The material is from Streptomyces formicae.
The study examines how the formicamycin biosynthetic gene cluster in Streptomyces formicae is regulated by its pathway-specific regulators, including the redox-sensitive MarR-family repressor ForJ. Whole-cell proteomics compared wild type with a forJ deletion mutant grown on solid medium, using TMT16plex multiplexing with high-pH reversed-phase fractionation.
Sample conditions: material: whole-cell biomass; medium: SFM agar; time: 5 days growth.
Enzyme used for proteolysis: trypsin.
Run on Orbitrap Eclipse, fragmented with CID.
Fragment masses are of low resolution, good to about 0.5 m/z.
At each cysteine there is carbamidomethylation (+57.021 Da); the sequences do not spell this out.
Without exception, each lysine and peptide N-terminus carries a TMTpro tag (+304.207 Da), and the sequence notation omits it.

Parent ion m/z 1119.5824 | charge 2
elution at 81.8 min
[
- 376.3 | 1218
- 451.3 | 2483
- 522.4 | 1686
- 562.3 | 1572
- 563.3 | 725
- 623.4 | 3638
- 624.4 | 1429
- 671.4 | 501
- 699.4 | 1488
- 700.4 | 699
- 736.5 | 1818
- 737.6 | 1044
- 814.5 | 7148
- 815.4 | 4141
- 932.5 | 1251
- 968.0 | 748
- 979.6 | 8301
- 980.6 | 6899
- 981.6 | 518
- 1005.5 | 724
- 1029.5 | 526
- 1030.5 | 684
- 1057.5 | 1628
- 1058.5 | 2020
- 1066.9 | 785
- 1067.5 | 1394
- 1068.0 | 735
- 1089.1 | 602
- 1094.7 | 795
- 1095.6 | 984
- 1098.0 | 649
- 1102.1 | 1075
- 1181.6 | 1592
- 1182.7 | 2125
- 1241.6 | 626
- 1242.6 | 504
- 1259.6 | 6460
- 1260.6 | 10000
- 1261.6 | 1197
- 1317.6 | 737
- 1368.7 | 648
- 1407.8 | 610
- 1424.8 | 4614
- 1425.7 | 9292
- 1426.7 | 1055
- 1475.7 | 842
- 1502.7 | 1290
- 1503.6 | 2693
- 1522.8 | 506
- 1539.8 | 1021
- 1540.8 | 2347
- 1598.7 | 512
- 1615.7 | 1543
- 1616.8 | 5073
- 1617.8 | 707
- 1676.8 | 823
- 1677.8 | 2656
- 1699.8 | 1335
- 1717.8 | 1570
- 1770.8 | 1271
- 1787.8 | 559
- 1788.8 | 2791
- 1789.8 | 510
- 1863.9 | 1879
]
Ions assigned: {"b1": 376.3, "y1": 451.3, "y2": 522.4, "b2": 562.3, "b2 isotope": 563.3, "y3": 623.4, "y3 isotope": 624.4, "a3": 671.4, "b3": 699.4, "b3 isotope": 700.4, "y4": 736.5, "y4 isotope": 737.6, "b4": 814.5, "b4 isotope": 815.4, "y6": 979.6, "a6": 1029.5, "b6": 1057.5, "y7": 1094.7, "y8": 1181.6, "b8-H2O": 1241.6, "b8-H2O isotope": 1242.6, "b8": 1259.6, "y10-NH3": 1407.8, "y10": 1424.8, "b10": 1502.7, "y11-NH3": 1522.8, "y11": 1539.8, "b11-NH3": 1598.7, "b11": 1615.7, "y12": 1676.8, "b12-NH3": 1699.8, "b13": 1787.8}
Best hit: AWHDGWSDGWITAK
Confidence: firm, 99%
PTMs: only the fixed ones | Explained intensity: 49% | Bonds covered: 11 of 13 | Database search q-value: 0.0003 | Source protein: phospholipase C (KY5_5660, A0A291QGJ5) | Location: 134-147 | Protein's organism: Streptomyces formicae | Order taken from the database: G5-W6, G9-W10